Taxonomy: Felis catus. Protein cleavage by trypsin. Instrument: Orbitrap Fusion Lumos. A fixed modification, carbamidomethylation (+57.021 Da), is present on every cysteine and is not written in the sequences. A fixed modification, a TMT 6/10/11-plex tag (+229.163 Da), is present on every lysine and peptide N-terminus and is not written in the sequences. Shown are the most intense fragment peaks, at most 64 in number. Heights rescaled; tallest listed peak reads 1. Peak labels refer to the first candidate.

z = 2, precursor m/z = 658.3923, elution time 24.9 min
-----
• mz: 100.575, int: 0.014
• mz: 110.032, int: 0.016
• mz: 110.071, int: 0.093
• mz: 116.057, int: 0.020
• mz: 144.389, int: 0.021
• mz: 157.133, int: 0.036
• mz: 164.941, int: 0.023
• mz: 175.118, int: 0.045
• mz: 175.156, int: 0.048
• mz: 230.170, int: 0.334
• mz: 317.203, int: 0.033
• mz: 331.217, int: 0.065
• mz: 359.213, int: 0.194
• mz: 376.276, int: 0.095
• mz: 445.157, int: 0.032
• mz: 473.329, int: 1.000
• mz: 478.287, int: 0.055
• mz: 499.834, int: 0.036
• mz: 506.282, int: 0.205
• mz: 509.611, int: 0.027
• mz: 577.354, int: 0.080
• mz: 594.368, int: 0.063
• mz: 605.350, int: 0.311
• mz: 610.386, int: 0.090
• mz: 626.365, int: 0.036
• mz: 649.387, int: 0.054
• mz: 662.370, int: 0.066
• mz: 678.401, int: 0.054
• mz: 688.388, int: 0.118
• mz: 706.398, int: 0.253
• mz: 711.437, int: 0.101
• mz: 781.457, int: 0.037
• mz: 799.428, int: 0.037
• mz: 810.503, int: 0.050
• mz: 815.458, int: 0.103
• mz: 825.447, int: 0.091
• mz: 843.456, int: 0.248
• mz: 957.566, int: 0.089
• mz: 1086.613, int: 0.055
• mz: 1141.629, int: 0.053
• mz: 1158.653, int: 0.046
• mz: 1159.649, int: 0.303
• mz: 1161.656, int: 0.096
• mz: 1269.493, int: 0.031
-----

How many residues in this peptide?
It contains 7 residues.

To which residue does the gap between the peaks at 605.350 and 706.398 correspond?
gap=101.048; residue=threonine (T); residue mass=101.048

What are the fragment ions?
{"imm H": 110.071, "tag ion": 230.170, "a1+": 331.217, "b1+": 359.213, "y1+": 376.276, "y2+": 473.329, "a2+": 478.287, "b2+": 506.282, "a3+": 577.354, "b3+": 605.350, "y3+": 610.386, "precursor-H2O++": 649.387, "a4+": 678.401, "b4-H2O+": 688.388, "b4+": 706.398, "y4+": 711.437, "y5+": 810.503, "a5+": 815.458, "b5-H2O+": 825.447, "b5+": 843.456, "y6+": 957.566}

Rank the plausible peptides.
EFVTHPK
Confidence: near certain, 99%

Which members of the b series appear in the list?
b1, b2, b3, b4 and b5.